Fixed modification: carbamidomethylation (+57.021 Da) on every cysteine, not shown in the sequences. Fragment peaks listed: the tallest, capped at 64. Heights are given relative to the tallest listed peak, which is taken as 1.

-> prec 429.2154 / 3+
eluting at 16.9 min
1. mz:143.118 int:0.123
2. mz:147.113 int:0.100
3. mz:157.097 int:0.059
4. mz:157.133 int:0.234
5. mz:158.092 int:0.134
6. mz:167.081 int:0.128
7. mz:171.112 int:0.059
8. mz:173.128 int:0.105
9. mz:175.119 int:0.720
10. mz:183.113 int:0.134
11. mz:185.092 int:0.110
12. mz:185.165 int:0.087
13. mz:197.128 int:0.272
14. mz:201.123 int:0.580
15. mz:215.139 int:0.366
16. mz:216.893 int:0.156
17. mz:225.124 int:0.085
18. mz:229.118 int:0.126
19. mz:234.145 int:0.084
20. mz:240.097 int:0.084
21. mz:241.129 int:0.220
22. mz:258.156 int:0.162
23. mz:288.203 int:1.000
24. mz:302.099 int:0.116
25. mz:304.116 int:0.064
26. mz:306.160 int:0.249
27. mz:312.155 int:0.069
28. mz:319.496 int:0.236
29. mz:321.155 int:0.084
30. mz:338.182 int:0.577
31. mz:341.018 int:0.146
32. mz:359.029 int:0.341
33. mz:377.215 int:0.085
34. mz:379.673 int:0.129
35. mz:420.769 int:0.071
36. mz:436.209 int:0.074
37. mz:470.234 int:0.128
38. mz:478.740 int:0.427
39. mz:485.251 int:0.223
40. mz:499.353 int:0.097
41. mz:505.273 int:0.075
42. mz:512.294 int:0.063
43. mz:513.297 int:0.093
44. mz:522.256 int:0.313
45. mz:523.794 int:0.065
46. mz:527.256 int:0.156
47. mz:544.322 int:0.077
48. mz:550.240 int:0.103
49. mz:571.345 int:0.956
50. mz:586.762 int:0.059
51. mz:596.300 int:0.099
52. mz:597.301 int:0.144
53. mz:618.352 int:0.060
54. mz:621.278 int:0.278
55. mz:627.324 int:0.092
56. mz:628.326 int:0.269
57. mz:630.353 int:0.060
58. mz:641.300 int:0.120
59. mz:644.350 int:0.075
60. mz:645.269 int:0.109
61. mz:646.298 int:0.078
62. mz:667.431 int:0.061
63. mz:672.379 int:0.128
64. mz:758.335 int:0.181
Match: ELSPGRGPGEMR
Confidence: high
Modified residues: none
Chemical formula: C52H88N18O18S
Share of listed intensity explained: 22%
Bond coverage: 5 of 11
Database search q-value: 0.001
Protein: Protein 4.1 (EPB41L2, A0A3Q1LWK1)
Position in protein: 753-764
Organism: Bos taurus
Precursor neutral mass: 1284.624 Da
Residues whose order the peaks leave open: E1-L2, P4-R6, G7-E10
Explained peaks: 158.092 is y1-17 | 175.119 is y1 | 215.139 is a2 | 225.124 is b2-18 | 306.160 is y2 | 312.155 is b3-18 | 319.496 is y9^3 | 478.740 is y9^2 | 522.256 is y10^2 | 646.298 is y6

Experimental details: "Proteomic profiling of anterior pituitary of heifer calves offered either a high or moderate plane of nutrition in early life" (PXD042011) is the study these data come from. The sample derives from Bos taurus. Frozen pituitary tissue was bead-homogenised and the protein extracted, then digested with the PreOmics iST kit. Label-free LC-MS/MS used an M-Class UPLC coupled to a Q Exactive HF-X in random order. Proteins were quantified with MaxQuant. Experimental condition: material: anterior pituitary; time: 21 weeks of age. Protein cleavage by trypsin. For these spectra the fragmentation method was HCD.